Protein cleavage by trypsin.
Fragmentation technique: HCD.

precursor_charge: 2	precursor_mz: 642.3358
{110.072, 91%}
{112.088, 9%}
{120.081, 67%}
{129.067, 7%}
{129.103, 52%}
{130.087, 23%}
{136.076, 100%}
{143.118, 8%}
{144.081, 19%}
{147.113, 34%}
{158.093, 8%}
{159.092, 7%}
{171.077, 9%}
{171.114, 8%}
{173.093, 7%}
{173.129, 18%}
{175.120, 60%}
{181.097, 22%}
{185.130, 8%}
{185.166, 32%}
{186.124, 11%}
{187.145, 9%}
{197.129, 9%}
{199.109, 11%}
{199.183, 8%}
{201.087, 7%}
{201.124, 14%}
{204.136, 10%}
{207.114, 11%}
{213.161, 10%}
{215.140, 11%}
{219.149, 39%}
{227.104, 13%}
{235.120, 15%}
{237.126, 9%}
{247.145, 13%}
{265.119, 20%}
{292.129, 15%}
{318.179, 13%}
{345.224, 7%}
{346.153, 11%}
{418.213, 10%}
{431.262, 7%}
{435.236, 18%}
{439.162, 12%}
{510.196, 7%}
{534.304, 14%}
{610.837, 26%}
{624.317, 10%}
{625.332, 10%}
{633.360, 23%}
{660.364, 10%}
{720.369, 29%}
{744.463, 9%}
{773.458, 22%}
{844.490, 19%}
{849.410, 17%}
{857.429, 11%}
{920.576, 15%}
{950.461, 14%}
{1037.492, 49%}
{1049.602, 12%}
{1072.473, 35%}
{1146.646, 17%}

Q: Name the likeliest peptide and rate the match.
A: YQM[Oxidation]TSLILNGK
Certainty: 99%

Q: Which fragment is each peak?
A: 147.113 = y1, 204.136 = y2, 318.179 = y3, 431.262 = y4, 744.463 = y7, 292.129 = b2, 439.162 = b3, 129.103 = y1-H2O, 130.087 = y1-NH3, 186.124 = y2-H2O, 136.076 = imm Y
Probable co-eluting peptide: DADHALLSDVAR (2+, m/z 641.82): 175.120 = y1, 345.224 = y3, 510.196 = b5, 773.458 = y7, 844.490 = y8, 1037.492 = b10